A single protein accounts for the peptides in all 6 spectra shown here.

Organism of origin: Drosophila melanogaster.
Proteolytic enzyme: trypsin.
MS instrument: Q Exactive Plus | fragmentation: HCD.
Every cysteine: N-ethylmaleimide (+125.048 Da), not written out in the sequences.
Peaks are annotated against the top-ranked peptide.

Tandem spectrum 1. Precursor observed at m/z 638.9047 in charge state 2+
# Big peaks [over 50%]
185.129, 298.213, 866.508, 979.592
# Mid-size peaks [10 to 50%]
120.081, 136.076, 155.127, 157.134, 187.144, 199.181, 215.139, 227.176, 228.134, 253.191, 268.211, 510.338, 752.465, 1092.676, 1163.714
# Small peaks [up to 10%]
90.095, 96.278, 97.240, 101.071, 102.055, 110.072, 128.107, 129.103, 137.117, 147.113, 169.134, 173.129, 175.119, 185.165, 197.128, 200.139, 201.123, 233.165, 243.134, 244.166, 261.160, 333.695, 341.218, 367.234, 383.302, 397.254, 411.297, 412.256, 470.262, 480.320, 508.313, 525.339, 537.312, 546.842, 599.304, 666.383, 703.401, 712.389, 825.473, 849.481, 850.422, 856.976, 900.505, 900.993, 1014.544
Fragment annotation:
* 102.055 = imm(E)
* 137.117 = y1-H2O+
* 155.127 = y1+
* 157.134 = a2+
* 185.129 = b2+
* 199.181 = int. LL-CO
* 200.139 = int. LN-CO
* 215.139 = int. IE-CO
* 227.176 = int. LL
* 228.134 = int. LN
* 243.134 = int. IE
* 268.211 = y2+
* 298.213 = b3+
* 341.218 = int. LLN
* 383.302 = a4+
* 397.254 = y3+
* 411.297 = b4+
* 412.256 = int. ALLN
* 470.262 = int. LNIE
* 508.313 = b5-NH3+
* 510.338 = y4+
* 525.339 = b5+
* 546.842 = y9++
* 752.465 = y6+
* 849.481 = y7-NH3+
* 866.508 = y7+
* 979.592 = y8+
* 1092.676 = y9+
* 1163.714 = y10+
First choice: IALLNIELELK(+8) (confident)

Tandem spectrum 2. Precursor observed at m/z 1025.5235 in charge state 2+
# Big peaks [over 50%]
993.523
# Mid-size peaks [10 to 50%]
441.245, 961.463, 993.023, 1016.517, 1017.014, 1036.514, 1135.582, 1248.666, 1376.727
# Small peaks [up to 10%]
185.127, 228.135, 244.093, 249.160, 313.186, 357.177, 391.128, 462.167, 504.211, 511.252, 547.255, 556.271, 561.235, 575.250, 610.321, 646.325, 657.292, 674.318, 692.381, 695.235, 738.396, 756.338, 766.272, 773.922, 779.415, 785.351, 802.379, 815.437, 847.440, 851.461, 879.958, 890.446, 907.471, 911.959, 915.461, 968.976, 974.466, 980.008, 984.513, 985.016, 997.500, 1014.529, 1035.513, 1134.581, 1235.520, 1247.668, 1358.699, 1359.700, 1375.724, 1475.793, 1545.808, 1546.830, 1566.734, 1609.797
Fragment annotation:
* 185.127 = y1+
* 228.135 = b2+
* 244.093 = int. NE
* 313.186 = y2+
* 357.177 = b3+
* 391.128 = int. NEM(ox)
* 441.245 = y3+
* 462.167 = int. NEM(ox)A
* 504.211 = b4+
* 511.252 = b5-CH4SO+
* 547.255 = a5+
* 556.271 = y4+
* 575.250 = b5+
* 610.321 = b6-CH4SO+
* 646.325 = a6+
* 657.292 = b6-NH3+
* 674.318 = b6+
* 692.381 = y5+
* 738.396 = y12++
* 773.922 = y13++
* 779.415 = y6+
* 785.351 = b7-NH3+
* 802.379 = b7+
* 815.437 = y14-CH4SO++
* 847.440 = y14++
* 851.461 = b8-CH4SO+
* 879.958 = y15-CH4SO++
* 890.446 = y7-NH3+
* 907.471 = y7+
* 911.959 = y15++
* 915.461 = b8+
* 968.976 = y16++
* 993.523 = parent-CH4SO++
* 997.500 = b9-NH3+
* 1014.529 = b9+
* 1016.517 = parent-H2O++
* 1017.014 = parent-NH3++
* 1036.514 = y8+
* 1135.582 = y9+
* 1248.666 = y10+
* 1359.700 = y11-NH3+
* 1376.727 = y11+
* 1475.793 = y12+
* 1545.808 = b14-CH4SO+
* 1546.830 = y13+
* 1609.797 = b14+
First choice: INEM(ox)AVQIVEQSK(+8)DQQR(+10) (confident)

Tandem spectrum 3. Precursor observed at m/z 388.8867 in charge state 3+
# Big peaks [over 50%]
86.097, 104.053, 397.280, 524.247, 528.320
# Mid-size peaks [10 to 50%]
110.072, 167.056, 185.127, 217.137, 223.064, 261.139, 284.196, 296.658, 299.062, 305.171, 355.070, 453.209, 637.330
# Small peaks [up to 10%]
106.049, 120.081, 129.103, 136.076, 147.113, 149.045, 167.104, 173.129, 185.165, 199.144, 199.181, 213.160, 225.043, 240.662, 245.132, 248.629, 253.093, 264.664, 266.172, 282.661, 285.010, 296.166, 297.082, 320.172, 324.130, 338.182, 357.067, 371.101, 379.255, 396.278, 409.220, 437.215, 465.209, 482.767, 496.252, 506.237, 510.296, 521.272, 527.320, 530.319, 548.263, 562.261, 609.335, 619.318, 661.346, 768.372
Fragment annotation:
* 86.097 = imm(L/I)
* 104.053 = imm(M)
* 110.072 = imm(H)
* 173.129 = a2+
* 185.127 = y1+
* 185.165 = int. IV-CO
* 199.144 = y3++
* 213.160 = int. IV
* 217.137 = int. IM-CO
* 245.132 = int. IM
* 253.093 = int. HD
* 264.664 = y4++
* 284.196 = y2+
* 320.172 = b3-H2O+
* 324.130 = int. HDA
* 338.182 = b3+
* 397.280 = y3+
* 437.215 = int. LHDA
* 453.209 = b4+
* 482.767 = y8++
* 496.252 = a5+
* 506.237 = b5-H2O+
* 524.247 = b5+
* 528.320 = y4+
* 609.335 = a6+
* 619.318 = b6-H2O+
* 637.330 = b6+
* 768.372 = b7+
First choice: SLHDAIMIVR(+10) (confident)

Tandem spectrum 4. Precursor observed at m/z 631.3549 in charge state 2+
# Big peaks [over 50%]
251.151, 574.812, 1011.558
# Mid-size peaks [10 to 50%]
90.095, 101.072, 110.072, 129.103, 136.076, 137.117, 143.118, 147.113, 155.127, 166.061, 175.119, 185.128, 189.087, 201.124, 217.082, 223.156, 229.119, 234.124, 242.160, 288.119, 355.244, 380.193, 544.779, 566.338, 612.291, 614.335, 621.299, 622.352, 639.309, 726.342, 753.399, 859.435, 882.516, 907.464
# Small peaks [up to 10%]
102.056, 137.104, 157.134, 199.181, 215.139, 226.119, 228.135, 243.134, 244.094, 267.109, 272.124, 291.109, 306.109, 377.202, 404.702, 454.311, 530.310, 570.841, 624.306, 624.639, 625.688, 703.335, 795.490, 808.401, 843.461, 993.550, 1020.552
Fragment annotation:
* 102.056 = imm(E)
* 110.072 = imm(H)
* 137.117 = y1-H2O+
* 155.127 = y1+
* 189.087 = int. ES-CO
* 201.124 = int. LS
* 217.082 = int. ES
* 223.156 = a2+
* 242.160 = y2+
* 251.151 = b2+
* 267.109 = int. HE
* 355.244 = y3+
* 380.193 = b3+
* 404.702 = b8++
* 454.311 = y4+
* 574.812 = y11++
* 622.352 = parent-H2O++
* 795.490 = y8+
* 808.401 = b8+
* 882.516 = y9+
* 907.464 = b9+
* 993.550 = y10-H2O+
* 1011.558 = y10+
* 1020.552 = b10+
First choice: IHESGANVVLSK(+8) (confident)

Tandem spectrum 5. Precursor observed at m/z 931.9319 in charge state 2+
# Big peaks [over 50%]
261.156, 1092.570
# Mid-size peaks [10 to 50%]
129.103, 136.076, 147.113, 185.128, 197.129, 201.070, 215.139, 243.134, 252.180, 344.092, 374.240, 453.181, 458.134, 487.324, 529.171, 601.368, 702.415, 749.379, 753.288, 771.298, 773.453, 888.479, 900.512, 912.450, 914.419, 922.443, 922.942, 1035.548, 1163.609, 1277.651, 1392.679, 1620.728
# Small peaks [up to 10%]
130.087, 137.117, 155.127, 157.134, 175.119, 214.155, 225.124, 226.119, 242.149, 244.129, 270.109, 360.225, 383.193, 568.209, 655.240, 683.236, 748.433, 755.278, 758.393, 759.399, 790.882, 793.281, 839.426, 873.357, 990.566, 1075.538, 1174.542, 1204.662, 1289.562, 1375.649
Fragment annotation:
* 129.103 = y1-H2O+
* 130.087 = y1-NH3+
* 147.113 = y1+
* 215.139 = a2+
* 225.124 = b2-H2O+
* 243.134 = b2+
* 244.129 = y2-NH3+
* 261.156 = y2+
* 344.092 = int. CD
* 374.240 = y3+
* 453.181 = b3-H2O+
* 458.134 = int. CDN
* 487.324 = y4+
* 529.171 = int. CDNA
* 568.209 = b4-H2O+
* 601.368 = y5+
* 683.236 = b5-NH3+
* 702.415 = y6+
* 753.288 = b6-H2O+
* 771.298 = b6+
* 773.453 = y7+
* 888.479 = y8+
* 1035.548 = y9+
* 1075.538 = y10-NH3+
* 1092.570 = y10+
* 1163.609 = y11+
* 1277.651 = y12+
* 1375.649 = y13-NH3+
* 1392.679 = y13+
* 1620.728 = y14+
First choice: Q(deam)LCDNAGFDATNILNK (confident)

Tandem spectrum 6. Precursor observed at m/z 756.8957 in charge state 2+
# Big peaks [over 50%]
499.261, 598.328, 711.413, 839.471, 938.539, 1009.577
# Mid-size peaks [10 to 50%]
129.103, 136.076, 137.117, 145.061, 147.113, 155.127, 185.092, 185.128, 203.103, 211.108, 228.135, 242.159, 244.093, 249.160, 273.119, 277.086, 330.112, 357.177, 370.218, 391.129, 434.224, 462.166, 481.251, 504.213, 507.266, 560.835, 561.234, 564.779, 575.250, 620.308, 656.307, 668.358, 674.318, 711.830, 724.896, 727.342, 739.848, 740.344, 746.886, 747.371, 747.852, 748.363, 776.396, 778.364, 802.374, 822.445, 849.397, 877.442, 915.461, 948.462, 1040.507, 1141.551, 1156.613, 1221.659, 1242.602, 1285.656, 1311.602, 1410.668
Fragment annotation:
* 137.117 = y1-H2O+
* 155.127 = y1+
* 211.108 = b2-NH3+
* 228.135 = b2+
* 242.159 = y2+
* 244.093 = int. NE
* 277.086 = int. EM(ox)
* 357.177 = b3+
* 370.218 = y3+
* 391.129 = int. NEM(ox)
* 462.166 = int. NEM(ox)A
* 481.251 = y4-H2O+
* 499.261 = y4+
* 504.213 = b4+
* 575.250 = b5+
* 598.328 = y5+
* 656.307 = b6-H2O+
* 674.318 = b6+
* 711.413 = y6+
* 724.896 = parent-CH4SO++
* 802.374 = b7+
* 822.445 = y7-NH3+
* 839.471 = y7+
* 915.461 = b8+
* 938.539 = y8+
* 1009.577 = y9+
* 1156.613 = y10+
* 1221.659 = y11-CH4SO+
* 1285.656 = y11+
First choice: INEM(ox)AVQIVEQSK(+8) (confident)

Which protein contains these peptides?
T-complex protein 1 subunit eta (CCT7, Q9VHL2).

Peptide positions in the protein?
INEMAVQIVEQSK (135-147), INEMAVQIVEQSKDQQR (135-151), IALLNIELELK (236-246), IHESGANVVLSK (280-291), SLHDAIMIVR (387-396), QLCDNAGFDATNILNK (447-462).

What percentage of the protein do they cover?
Coverage 12% (66/544 residues).